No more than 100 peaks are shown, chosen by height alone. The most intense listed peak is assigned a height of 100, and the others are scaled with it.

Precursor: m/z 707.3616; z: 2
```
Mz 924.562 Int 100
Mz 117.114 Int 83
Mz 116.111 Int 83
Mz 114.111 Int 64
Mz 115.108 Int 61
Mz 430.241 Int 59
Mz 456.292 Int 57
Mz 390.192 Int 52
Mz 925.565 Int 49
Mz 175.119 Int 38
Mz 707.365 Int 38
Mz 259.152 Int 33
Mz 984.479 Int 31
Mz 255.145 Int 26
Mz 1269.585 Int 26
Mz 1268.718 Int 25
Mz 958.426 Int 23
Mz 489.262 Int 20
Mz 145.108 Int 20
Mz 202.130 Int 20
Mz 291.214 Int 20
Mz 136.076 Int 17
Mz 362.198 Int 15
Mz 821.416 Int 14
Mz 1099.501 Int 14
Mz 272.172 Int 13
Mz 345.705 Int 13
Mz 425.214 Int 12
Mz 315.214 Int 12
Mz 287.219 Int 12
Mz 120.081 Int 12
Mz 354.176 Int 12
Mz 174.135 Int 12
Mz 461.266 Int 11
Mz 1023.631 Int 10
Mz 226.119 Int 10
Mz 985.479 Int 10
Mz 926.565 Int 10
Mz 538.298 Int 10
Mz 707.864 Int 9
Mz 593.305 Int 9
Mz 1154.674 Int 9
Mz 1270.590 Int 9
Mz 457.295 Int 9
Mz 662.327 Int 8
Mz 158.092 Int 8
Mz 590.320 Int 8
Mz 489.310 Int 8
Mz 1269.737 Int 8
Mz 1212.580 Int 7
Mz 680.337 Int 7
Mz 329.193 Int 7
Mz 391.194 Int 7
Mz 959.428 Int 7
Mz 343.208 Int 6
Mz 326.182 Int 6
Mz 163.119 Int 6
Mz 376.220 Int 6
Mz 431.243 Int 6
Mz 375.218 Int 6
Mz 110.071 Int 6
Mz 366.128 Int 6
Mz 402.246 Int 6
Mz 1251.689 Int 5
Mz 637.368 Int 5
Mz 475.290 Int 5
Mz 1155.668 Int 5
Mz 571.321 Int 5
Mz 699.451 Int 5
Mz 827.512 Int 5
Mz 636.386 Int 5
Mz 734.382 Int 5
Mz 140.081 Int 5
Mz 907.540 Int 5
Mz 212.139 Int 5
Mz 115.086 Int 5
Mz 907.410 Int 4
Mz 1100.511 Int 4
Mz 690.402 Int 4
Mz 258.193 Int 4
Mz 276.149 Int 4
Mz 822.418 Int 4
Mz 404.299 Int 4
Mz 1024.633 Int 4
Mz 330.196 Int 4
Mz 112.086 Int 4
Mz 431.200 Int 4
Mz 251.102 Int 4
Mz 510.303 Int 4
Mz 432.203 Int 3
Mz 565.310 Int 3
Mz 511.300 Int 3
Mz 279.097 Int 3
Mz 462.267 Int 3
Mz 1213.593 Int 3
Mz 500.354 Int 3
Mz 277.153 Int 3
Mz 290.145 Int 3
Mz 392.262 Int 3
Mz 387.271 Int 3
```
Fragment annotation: 112.086 = R-NH3 immonium | 114.111 = reporter | 115.108 = reporter | 116.111 = reporter | 117.114 = reporter | 136.076 = Y immonium | 145.108 = cleaved tag | 158.092 = y1-NH3 | 174.135 = a1 | 175.119 = y1 | 202.130 = b1 | 255.145 = y2-NH3 | 272.172 = y2 | 287.219 = a2 | 315.214 = b2 | 326.182 = y3-NH3 | 343.208 = y3 | 366.128 = int DYS | 402.246 = a3 | 430.241 = b3 | 431.243 = b3 13C | 456.292 = y4 | 457.295 = y4 13C | 565.310 = a4 | 571.321 = y5 | 593.305 = b4 | 662.327 = b5-H2O | 680.337 = b5 | 734.382 = y6 | 821.416 = y7 | 822.418 = y7 13C | 958.426 = b7 | 959.428 = b7 13C | 984.479 = y8 | 985.479 = y8 13C | 1099.501 = y9 | 1100.511 = y9 13C | 1212.580 = y10 | 1213.593 = y10 13C
ID: (+144.10)-GLDYSYDLAPR, probability 0.99
Modifications: an iTRAQ 4-plex tag on the N-terminus | Formula: C61[13C]3H96N15[15N]O20 | Monoisotopic mass: 1412.7058 Da | Precursor mass error: +2.0 ppm | Intensity explained: 53% | Backbone bonds with an ion: 10 of 10 | From protein: Phospholipase B-like 1 (Plbd1, Q8VCI0) | Specificity: one end was not made by the enzyme | Residues whose order the peaks leave open: none

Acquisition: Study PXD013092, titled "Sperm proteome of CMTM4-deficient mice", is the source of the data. Species: Mus musculus. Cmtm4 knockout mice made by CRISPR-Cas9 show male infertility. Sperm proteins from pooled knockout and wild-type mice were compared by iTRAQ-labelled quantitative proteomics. Recorded for this sample: material: sperm; itraq mix: Cmtm4 knockout and wild type. The protein sample was treated with trypsin for digestion. Spectra from Q Exactive.